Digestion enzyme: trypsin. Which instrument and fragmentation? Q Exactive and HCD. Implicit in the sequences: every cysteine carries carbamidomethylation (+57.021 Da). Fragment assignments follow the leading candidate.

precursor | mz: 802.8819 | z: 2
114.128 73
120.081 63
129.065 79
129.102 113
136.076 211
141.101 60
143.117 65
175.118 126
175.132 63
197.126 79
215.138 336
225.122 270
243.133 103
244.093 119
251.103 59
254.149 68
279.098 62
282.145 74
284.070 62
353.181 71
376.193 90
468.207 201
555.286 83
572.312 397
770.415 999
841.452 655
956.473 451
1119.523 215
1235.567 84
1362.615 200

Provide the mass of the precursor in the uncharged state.
1603.749 Da, found by subtracting 1.00728 from the m/z and multiplying the difference by 2.

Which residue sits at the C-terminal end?
Arginine, i.e. R.

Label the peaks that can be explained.
129.065: internal-GA; 136.076: imm. Y; 175.118: y1+; 197.126: internal-PV; 215.138: a2+; 225.122: b2-H2O+; 243.133: b2+; 244.093: internal-GAD; 251.103: internal-DY-CO; 279.098: internal-DY; 282.145: b3-H2O+; 353.181: b4-H2O+; 376.193: y3+; 468.207: b5-H2O+; 555.286: y5-NH3+; 572.312: y5+; 770.415: y7+; 841.452: y8+; 956.473: y9+; 1362.615: y13+

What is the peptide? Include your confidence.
{"ELGADYDAPTPVSNR": 0.99}

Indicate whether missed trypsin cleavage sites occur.
No missed sites.

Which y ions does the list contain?
y1, y3, y5, y7, y8, y9 and y13.

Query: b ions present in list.
b2.